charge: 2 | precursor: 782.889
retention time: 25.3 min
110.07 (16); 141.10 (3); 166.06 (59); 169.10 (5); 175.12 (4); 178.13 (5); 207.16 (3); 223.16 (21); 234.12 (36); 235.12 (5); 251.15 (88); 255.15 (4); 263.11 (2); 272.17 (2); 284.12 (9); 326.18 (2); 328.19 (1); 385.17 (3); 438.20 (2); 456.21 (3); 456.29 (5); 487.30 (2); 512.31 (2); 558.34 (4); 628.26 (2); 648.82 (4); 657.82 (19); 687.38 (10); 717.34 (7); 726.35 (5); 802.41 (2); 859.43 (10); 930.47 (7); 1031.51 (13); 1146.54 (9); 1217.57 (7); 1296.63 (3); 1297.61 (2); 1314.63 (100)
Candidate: IHPADTAGDEAAQIR (confidence 99%)
Mods: none; Chemical formula: C65H105N21O24; Theoretical neutral mass: 1563.7641 Da; Intensity explained: 74%; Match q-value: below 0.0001
Annotated peaks:
H immonium: 110.07
internal PA-CO: 141.10
internal PA: 169.10
y1: 175.12
a2: 223.16
internal HP: 235.12
b2: 251.15
internal PAD: 284.12
internal PADT: 385.17
internal PADTA: 456.21
y4: 487.30
y5: 558.34
y13-H2O^2+: 648.82
y13^2+: 657.82
y6: 687.38
y14-H2O^2+: 717.34
y14^2+: 726.35
y7: 802.41
y8: 859.43
y9: 930.47
y10: 1031.51
y11: 1146.54
y12: 1217.57
y13-H2O: 1296.63
y13-NH3: 1297.61
y13: 1314.63

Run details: The specimen is from Paracoccus denitrificans PD1222. The proteins underwent trypsin digestion. Instrument used: Q Exactive.